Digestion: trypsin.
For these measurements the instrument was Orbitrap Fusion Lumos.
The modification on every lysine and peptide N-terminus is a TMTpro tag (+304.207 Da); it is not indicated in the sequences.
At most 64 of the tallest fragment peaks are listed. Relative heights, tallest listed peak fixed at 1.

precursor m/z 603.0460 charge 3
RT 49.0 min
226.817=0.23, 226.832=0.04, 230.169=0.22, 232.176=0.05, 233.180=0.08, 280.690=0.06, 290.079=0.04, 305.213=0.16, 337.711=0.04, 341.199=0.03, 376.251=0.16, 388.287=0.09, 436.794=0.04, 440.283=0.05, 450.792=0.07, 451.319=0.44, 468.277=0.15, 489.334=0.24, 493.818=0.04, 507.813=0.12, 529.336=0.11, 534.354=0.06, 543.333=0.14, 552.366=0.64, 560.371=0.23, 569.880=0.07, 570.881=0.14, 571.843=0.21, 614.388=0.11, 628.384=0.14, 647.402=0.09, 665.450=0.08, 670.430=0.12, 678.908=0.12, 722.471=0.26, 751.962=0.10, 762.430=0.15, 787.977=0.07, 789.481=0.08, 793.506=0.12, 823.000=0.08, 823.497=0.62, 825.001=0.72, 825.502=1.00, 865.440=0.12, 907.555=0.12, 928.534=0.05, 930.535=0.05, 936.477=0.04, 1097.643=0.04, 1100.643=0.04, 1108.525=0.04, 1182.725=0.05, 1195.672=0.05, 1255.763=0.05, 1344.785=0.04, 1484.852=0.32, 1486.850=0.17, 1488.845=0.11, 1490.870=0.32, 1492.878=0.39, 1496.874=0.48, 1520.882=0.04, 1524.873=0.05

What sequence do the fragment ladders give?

The uncharged mass of the precursor at m/z 603.0460 (3+) is 1806.116 Da.

Beginning at water plus a proton (19.018), read the y ions from the C-terminus:
y1 451.319: +432.301 = K(+304.21)
y2 552.366: +101.047 = T
y3 665.450: +113.084 = L/I
y4 722.471: +57.021 = G
y5 793.506: +71.035 = A
y6 907.555: +114.049 = N
Last y -> MH+ (whole peptide): 899.57 = possibly K(+304.21) + Y, after taking off the terminal +304.21

b-ion series, N-terminus onward, starting at 1.007 (a proton):
b1 468.277: +467.270 = Y with the terminal +304.21
b(n) 1255.763: +787.486 = an unread stretch
Difference between MH+ less water and the last b ion: 533.35 = possibly K(+304.21) + T

Across the two ladders, b 468.277 to the complement of y 907.555: 432.30 = K(+304.21)

The matching peptide is YKNAGITK; 1806.119 Da is its calculated mass. Caveat: nothing in these steps tells L from I.

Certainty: almost certain, 99%
Assignments:
451.319 y1
552.366 y2
665.450 y3
722.471 y4
793.506 y5
907.555 y6
670.430 y7^2
468.277 b1
450.792 b2^2
507.813 b3^2
543.333 b4^2
571.843 b5^2
1255.763 b6
628.384 b6^2
678.908 b7^2
534.354 y2-18
440.283 a1
305.213 intact tag